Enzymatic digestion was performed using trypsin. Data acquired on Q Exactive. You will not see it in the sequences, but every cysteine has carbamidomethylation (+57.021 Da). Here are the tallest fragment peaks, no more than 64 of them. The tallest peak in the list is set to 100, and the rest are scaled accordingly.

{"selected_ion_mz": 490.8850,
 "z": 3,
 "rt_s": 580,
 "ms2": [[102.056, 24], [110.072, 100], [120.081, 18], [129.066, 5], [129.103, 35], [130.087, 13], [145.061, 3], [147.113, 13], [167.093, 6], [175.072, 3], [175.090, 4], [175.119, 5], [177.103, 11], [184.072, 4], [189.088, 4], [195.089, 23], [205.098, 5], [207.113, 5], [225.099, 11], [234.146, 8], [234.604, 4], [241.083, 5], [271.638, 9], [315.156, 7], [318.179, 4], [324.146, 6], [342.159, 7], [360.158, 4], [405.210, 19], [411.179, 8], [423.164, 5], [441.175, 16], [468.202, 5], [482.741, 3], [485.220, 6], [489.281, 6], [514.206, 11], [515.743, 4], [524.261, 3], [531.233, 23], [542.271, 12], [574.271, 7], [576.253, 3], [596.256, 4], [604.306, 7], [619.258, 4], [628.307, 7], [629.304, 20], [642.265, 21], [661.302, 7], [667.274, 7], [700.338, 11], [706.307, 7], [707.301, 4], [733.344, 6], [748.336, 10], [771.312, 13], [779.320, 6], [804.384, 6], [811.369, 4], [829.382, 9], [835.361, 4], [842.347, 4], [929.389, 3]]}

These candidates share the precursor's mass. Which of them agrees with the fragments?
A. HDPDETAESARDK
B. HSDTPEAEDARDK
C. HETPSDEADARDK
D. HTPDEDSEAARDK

B, HSDTPEAEDARDK. Looking at matched b and y ions, we get 2 for A, 9 for B, 5 for C and 2 for D.

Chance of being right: 99%
Marked peaks:
102.06,Imm-E
110.07,Imm-H
129.10,y1-H2O
130.09,y1-NH3
147.11,y1
225.10,b2
423.16,b4-H2O
441.18,b4
485.22,precursor-NH3+++
489.28,y4
515.74,y9++
596.26,b11-H2O++
604.31,y5
667.27,b6
733.34,y6
804.38,y7